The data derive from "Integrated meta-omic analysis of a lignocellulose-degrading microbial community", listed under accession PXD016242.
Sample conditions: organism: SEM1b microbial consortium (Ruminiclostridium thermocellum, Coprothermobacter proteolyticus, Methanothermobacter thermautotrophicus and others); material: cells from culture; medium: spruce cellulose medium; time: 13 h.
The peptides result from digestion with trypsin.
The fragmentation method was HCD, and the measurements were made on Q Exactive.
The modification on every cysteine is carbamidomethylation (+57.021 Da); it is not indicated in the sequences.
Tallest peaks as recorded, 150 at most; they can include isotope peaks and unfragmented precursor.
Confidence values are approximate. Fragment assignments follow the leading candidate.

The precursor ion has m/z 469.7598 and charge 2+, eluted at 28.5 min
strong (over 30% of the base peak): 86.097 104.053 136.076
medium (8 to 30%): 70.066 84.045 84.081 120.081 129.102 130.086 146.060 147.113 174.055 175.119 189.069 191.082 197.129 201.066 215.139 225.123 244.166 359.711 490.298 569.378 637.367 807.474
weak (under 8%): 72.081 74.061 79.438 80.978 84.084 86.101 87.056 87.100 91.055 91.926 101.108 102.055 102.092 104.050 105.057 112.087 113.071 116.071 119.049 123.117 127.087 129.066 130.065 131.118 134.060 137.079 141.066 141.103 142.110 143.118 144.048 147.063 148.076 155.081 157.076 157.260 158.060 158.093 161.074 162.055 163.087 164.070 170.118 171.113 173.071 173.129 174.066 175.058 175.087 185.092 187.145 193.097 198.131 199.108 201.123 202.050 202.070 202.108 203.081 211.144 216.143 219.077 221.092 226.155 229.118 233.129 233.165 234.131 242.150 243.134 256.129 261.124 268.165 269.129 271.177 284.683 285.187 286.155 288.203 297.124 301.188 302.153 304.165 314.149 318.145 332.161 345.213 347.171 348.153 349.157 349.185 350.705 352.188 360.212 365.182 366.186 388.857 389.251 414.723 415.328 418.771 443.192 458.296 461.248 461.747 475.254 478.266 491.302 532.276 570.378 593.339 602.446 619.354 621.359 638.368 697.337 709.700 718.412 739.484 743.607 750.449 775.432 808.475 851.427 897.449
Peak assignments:
y1: 175.12
y2: 288.20
y3: 389.25
y4: 490.30
y5: 637.37
y6: 750.45
y7: 807.47
b2: 189.07
b3: 302.15
y1-17: 158.09
y2-17: 271.18
y5-18: 619.35
a2: 161.07
parent-17^2+: 461.25
imm. T: 74.06
imm. L/I: 86.10
imm. M: 104.05
imm. R-17: 112.09
imm. F: 120.08
imm. L/I M+1: 87.10
imm. M M+1: 105.06
parent-17^2+ M+1: 461.75
y4 M+1: 491.30
y5 M+1: 638.37
y7 M+1: 808.48
Rank 1: MGLFTTIR
Estimated confidence: 99%
Chemical formula: C42H71N11O11S | Calculated mass: 937.5055 Da | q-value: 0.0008 | From protein: Protein translocase subunit SecY (secY, A3DJJ2) | Position in protein: 1-8 | Organism: Acetivibrio thermocellus
Likely also present: YGPYLTPK, 2+, precursor 469.75. Ions: y1 147.11, b2 221.09, y2 244.17, b3 318.15, y3 345.21, y4 458.30, y5 621.36, y6 718.41, y7 775.43